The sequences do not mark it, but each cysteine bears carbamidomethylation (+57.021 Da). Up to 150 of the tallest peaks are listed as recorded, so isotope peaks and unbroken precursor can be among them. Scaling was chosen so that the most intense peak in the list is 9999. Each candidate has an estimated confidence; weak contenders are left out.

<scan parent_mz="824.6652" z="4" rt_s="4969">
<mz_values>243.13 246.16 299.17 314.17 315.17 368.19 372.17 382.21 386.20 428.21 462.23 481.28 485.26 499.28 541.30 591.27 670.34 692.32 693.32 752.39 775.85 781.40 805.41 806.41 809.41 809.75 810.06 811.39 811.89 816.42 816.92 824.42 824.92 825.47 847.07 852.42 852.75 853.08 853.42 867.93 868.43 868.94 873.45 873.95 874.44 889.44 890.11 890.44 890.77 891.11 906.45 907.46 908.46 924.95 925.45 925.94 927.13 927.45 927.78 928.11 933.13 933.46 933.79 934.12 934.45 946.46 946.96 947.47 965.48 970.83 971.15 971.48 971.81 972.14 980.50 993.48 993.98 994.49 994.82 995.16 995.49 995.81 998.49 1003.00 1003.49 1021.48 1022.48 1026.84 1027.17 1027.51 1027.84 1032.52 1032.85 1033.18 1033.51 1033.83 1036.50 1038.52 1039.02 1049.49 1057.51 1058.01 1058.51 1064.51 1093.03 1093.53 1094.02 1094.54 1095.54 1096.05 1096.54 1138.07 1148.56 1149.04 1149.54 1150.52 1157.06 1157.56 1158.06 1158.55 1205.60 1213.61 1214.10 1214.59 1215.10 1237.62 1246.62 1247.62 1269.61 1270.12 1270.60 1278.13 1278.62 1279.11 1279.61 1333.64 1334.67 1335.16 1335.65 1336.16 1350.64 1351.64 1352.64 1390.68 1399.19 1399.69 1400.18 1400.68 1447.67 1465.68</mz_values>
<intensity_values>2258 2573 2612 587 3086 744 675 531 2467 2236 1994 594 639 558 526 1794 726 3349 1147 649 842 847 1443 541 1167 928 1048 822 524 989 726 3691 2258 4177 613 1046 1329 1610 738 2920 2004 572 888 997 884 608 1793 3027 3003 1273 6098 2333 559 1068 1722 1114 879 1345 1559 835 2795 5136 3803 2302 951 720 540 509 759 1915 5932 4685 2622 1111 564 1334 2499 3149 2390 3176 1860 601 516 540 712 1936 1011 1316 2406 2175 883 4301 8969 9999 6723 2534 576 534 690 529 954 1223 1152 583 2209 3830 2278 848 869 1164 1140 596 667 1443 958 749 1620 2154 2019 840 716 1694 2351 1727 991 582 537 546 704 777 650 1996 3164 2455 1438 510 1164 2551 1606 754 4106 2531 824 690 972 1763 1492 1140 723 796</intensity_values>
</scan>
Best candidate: TVNALEIELQAQHNLRDSLEN[Deamidated]TLTESEAR (0.99)
Modifications: deamidation on N21
Monoisotopic mass: 3294.6328 Da
Share of listed intensity explained: 67%
Order not fixed by the main ion series: T1-V2, S18-L19, S26-E27, A28-R29
Ion assignments:
| m/z | ion |
|---|---|
| 1033.18 | y27+++ iso2 |
| 1032.85 | y27+++ iso1 |
| 1033.51 | y27+++ iso3 |
| 906.45 | y8 |
| 933.46 | y24+++ iso1 |
| 1032.52 | y27+++ |
| 1350.64 | y12 |
| 1093.53 | y19++ iso1 |
| 933.79 | y24+++ iso2 |
| 692.32 | y6 |
| 995.16 | y26+++ iso2 |
| 994.49 | y26+++ |
| 315.17 | b3 |
| 890.44 | y23+++ iso1 |
| 890.77 | y23+++ iso2 |
| 867.93 | y15++ |
| 933.13 | y24+++ |
| 299.17 | int. NAL |
| 246.16 | y2 |
| 1335.16 | y23++ iso1 |
| 1351.64 | y12 iso1 |
| 993.98 | y17++ iso1 |
| 386.20 | b4 |
| 994.82 | y26+++ iso1 |
| 907.46 | y8 iso1 |
| 934.12 | y24+++ iso3 |
| 1094.02 | y19++ iso2 |
| 243.13 | int. LE |
| 428.21 | int. NALE |
| 1093.03 | y19++ |
| 1157.56 | y20++ iso1 |
| 1158.06 | y20++ iso2 |
| 868.43 | y15++ iso1 |
| 1278.13 | y22++ |
| 462.23 | y4 |
| 1021.48 | y9 |
| 970.83 | y25+++ |
| 995.49 | y26+++ iso3 |
| 591.27 | y5 |
| 890.11 | y23+++ |
| 1399.69 | y24++ iso1 |
| 925.45 | y16++ iso1 |
| 1213.61 | y21++ |
| 1157.06 | y20++ |
| 1335.65 | y23++ iso2 |
| 1400.18 | y24++ iso2 |
| 805.41 | y7 |
| 993.48 | y17++ |
| 891.11 | y23+++ iso3 |
| 1058.01 | y18++ iso1 |
| 809.41 | y21+++ |
| 1334.67 | y23++ |
| 1058.51 | y18++ iso2 |
| 693.32 | y6 iso1 |
| 1400.68 | y24++ iso3 |
| 924.95 | y16++ |
| 852.42 | y22+++ |
| 1022.48 | y9 iso1 |
| 1399.19 | y24++ |
| 1057.51 | y18++ |
| 781.40 | b14++ |
| 1158.55 | y20++ iso3 |
| 1352.64 | y12 iso2 |
| 811.39 | y14++ |
| 1465.68 | y13 |
| 1270.12 | y22-NH3++ iso1 |
| 1336.16 | y23++ iso3 |
| 1150.52 | y10 |
| 368.19 | b4-H2O |
| 1447.67 | y13-H2O |
| 1003.49 | y9-H2O |
| 1269.61 | y22-NH3++ |
| 1390.68 | y24-NH3++ |
| 372.17 | int. EIE |
| 485.26 | int. LEIE |
| 889.44 | y8-NH3 |
| 481.28 | b5-H2O |
| 314.17 | int. ALE |
| 1237.62 | b22-NH3++ |
| 868.94 | y15++ iso2 |
| 908.46 | y8 iso2 |
| 499.28 | b5 |
| 806.41 | y7 iso1 |
| 811.89 | y14++ iso1 |
| 1333.64 | y12-NH3 |

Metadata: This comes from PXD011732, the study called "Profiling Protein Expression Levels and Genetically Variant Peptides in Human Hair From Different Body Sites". The sample analysed here came from Homo sapiens. Proteins were digested with trypsin. The fragmentation method was HCD, and the measurements were made on Q Exactive.